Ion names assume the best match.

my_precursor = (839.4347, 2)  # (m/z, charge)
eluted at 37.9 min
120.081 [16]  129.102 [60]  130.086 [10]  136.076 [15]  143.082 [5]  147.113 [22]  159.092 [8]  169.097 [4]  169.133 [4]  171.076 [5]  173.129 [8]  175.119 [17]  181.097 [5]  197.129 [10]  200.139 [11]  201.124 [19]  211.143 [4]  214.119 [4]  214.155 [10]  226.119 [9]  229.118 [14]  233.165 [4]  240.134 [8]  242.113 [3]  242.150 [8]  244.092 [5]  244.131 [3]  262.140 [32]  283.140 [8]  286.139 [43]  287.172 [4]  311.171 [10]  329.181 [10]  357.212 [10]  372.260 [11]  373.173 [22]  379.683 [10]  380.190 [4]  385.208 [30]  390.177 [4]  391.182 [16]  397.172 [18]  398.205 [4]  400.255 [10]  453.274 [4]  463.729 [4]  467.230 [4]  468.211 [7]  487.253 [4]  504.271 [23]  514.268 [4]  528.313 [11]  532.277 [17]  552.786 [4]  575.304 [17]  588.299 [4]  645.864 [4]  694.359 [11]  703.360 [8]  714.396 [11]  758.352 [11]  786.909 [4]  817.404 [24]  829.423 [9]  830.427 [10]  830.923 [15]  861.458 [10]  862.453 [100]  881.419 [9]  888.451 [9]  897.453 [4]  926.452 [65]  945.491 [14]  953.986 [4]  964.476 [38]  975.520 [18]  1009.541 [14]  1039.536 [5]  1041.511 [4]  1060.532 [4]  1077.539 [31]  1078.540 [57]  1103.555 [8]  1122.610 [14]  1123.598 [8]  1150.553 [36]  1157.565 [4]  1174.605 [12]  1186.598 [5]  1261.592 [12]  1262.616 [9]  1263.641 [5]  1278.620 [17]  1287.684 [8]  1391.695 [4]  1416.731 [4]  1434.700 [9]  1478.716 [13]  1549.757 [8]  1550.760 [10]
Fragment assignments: 129.10 [y1-H2O], 964.48 [y8], 1150.55 [y9], 262.14 [y2], 817.40 [y7], 504.27 [y4], 373.17 [y3-H2O], 147.11 [y1], 975.52 [b8], 575.30 [y5], 1278.62 [y10], 391.18 [y3], 120.08 [immonium F], 830.92 [precursor-NH3++], 1478.72 [y12], 1261.59 [y10-NH3], 1174.61 [b10], 200.14 [b2], 372.26 [a4], 528.31 [b5], 714.40 [b6], 400.26 [b4], 311.17 [SLQ-H2O internal], 329.18 [SLQ internal], 830.43 [precursor-H2O++], 1550.76 [y13 isotope], 861.46 [b7], 130.09 [y1-NH3], 703.36 [y6], 1103.56 [b9], 1287.68 [b11], 159.09 [immonium W], 1549.76 [y13], 1391.70 [y11], 1416.73 [b12], 1157.57 [b10-NH3], 390.18 [FNQ internal], 287.17 [b3], 244.13 [y2-H2O]
Potential peptides:
1) KASLQWFNQALEDK (prob. 99%)
Molecular formula: C76H116N20O23; Matched intensity: 43%; Bond coverage: 13 of 13; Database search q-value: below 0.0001; Precursor neutral mass: 1676.855 Da; Order taken from the database: none

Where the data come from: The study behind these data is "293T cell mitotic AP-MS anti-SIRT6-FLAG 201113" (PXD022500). Biological source: Homo sapiens. Sample details: strain: HEK293T; material: cells; treatment: paclitaxel (mitotic arrest); time: mitosis; medium: DMEM with 10% fetal bovine serum; extract: anti-FLAG immunoprecipitation, in-gel digest. Enzyme used for proteolysis: trypsin. Fragmentation was carried out by HCD, with Q Exactive HF as the instrument.